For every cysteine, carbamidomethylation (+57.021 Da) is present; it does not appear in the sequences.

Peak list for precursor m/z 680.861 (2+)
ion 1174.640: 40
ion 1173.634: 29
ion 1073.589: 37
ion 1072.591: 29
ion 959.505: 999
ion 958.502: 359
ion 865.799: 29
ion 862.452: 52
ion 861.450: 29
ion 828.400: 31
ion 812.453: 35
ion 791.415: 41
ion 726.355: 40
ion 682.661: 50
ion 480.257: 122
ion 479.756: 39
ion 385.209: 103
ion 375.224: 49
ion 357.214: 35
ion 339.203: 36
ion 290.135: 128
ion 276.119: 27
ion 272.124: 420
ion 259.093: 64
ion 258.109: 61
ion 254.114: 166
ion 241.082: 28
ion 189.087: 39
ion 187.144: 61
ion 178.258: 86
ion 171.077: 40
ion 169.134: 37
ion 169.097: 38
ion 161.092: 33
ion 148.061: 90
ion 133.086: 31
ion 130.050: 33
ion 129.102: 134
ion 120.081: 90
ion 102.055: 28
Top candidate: TSTIPAMERLIE (confidence 0.90)
Mods: none
Elemental formula: C58H101N15O20S
Theoretical neutral mass: 1359.7068 Da
Matched intensity: 35%
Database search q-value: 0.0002
Protein match: Acyl-CoA dehydrogenase family member 10 (ACAD10, Q6JQN1)
Organism: Homo sapiens
Neutral mass: 1359.707 Da
Order not fixed by the main ion series: T1-S2, A6-I11
Assigned peaks:
ion 1174.640: 40 ?
ion 1173.634: 29 ?
ion 1073.589: 37 ?
ion 1072.591: 29 ?
ion 959.505: 999 ?
ion 958.502: 359 y8
ion 865.799: 29 ?
ion 862.452: 52 ?
ion 861.450: 29 y7
ion 828.400: 31 ?
ion 812.453: 35 ?
ion 791.415: 41 ?
ion 726.355: 40 ?
ion 682.661: 50 ?
ion 480.257: 122 ?
ion 479.756: 39 y8^2
ion 385.209: 103 b4-H2O
ion 375.224: 49 ?
ion 357.214: 35 ?
ion 339.203: 36 ?
ion 290.135: 128 b3
ion 276.119: 27 ?
ion 272.124: 420 b3-H2O
ion 259.093: 64 ?
ion 258.109: 61 ?
ion 254.114: 166 ?
ion 241.082: 28 ?
ion 189.087: 39 b2
ion 187.144: 61 ?
ion 178.258: 86 ?
ion 171.077: 40 b2-H2O
ion 169.134: 37 ?
ion 169.097: 38 ?
ion 161.092: 33 a2
ion 148.061: 90 y1
ion 133.086: 31 ?
ion 130.050: 33 y1-H2O
ion 129.102: 134 ?
ion 120.081: 90 ?
ion 102.055: 28 immonium E

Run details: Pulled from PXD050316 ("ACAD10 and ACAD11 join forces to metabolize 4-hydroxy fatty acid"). Sample origin: Homo sapiens. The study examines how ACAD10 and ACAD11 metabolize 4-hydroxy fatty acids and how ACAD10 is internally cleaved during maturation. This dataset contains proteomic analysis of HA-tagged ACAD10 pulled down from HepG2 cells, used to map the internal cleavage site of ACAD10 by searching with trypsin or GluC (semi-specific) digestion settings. Recorded for this sample: material: cell lysate affinity pull-down; extract: anti-HA pull-down. The protease here was Glu-C. Instrument: Orbitrap Fusion Lumos, HCD.